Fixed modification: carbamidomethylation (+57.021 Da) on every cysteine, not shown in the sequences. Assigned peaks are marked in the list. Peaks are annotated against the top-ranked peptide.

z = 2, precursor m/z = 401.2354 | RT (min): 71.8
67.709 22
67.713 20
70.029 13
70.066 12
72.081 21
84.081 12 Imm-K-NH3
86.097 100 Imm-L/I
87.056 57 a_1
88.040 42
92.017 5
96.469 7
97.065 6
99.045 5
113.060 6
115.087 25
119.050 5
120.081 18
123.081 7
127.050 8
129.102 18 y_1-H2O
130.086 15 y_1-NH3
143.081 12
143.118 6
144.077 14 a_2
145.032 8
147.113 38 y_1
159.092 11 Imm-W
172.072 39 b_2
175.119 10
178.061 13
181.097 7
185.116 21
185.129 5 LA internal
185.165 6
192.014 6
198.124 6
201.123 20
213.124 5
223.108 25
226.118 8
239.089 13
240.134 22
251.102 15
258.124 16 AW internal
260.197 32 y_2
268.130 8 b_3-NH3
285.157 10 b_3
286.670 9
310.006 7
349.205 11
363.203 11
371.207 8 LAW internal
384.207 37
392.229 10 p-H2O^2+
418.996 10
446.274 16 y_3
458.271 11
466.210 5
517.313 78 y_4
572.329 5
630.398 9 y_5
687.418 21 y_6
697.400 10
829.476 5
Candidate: NGLAWLK, probability 99%
PTMs: none | Chemical formula: C38H60N10O9 | Theoretical neutral mass: 800.4545 Da | Mass error: +2.2 ppm | Share of listed intensity explained: 49% | Backbone bonds with an ion: 6 of 6 | Protein: Nmy-1 (WBGene00095254, A0A2A6CU27) | Residues: 813-819 | Taxon: Pristionchus pacificus | Neutral mass: 800.456 Da | Order not fixed by the main ion series: none

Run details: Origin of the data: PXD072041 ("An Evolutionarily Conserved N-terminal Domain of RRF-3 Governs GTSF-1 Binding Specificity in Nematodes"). The study's record names Caenorhabditis briggsae and Pristionchus pacificus. Gravid adult lysate immunoprecipitation; short SDS-PAGE run, in-gel trypsin digestion, StageTip desalting; nano-LC C18 94 min gradient on Q Exactive Plus, top 10 data-dependent acquisition, label-free quantification with MaxQuant. Sample conditions: material: whole animals (gravid adults); genotype: wild type; treatment: IgG control (rabbit IgG); time: adult; extract: immunoprecipitation. The protein sample was treated with trypsin for digestion. For these measurements the instrument was Q Exactive Plus and fragmentation was done by HCD.